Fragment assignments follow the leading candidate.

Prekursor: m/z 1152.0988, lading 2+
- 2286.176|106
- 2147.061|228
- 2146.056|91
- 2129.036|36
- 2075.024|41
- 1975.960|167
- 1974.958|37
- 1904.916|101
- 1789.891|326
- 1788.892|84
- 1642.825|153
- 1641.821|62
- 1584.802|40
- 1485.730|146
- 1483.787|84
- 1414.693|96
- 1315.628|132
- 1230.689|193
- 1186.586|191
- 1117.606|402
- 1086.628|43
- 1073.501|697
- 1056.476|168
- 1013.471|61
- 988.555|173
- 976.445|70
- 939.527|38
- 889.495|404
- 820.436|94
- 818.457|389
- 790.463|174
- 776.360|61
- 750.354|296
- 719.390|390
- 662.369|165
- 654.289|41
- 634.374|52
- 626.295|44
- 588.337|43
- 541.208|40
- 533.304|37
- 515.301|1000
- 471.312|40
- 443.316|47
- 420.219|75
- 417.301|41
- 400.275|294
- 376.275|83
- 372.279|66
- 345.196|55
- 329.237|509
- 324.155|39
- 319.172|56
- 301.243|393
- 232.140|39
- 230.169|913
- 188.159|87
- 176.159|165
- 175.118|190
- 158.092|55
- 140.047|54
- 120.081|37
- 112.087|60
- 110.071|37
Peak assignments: y1 +R 175.118 | y2 +G 232.140 | y3 +S 319.172 | y4 +T 420.219 | y5 +I 533.304 | y7 +GC[Carbamidomethyl] 750.354 | y9 +PE 976.445 | y10 +P 1073.501 | y11 +L 1186.586 | y12 +E 1315.628 | y13 +V 1414.693 | y14 +A 1485.730 | y15 +V 1584.802 | y16 +G 1641.821 | y17 +F 1788.892 | y19 +AD 1974.958 | b1 +[TMT6plex]-V 329.237 | b2 +A 400.275 | b3 +D 515.301 | b4 +F 662.369 | b5 +G 719.390 | b6 +V 818.457 | b7 +A 889.495 | b8 +V 988.555 | b9 +E 1117.606 | b10 +L 1230.689 | y1-NH3 158.092 | y10-NH3 1056.476 | a1 301.243 | a2 372.279 | a4 634.374 | a6 790.463 | internal PPE 324.155 | internal PPEGC[Carbamidomethyl] 541.208 | internal PPEGC[Carbamidomethyl]I 654.289 | R-NH3 immonium 112.087 | F immonium 120.081 | intact tag 230.169
Likeliest peptide: [TMT6plex]-VADFGVAVELPPEGC[Carbamidomethyl]ITSGR, confident, 99%
Mods: a TMT 6/10/11-plex tag on the N-terminus and carbamidomethylation on C15; Formula: C98[13C]4H164N25[15N]O32S; Calculated monoisotopic mass: 2302.1830 Da; Precursor mass error: +0.0 ppm; Share of listed intensity explained: 78%; Bond coverage: 17 of 19; Protein's organism: Nematostella vectensis

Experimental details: This sample is of Nematostella vectensis origin. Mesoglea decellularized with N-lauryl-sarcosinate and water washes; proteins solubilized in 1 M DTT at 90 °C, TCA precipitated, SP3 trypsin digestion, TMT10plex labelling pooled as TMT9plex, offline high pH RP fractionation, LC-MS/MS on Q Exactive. Sample details: material: decellularized mesoglea (extracellular matrix). The peptides result from digestion with trypsin. The instrument in this experiment was Q Exactive.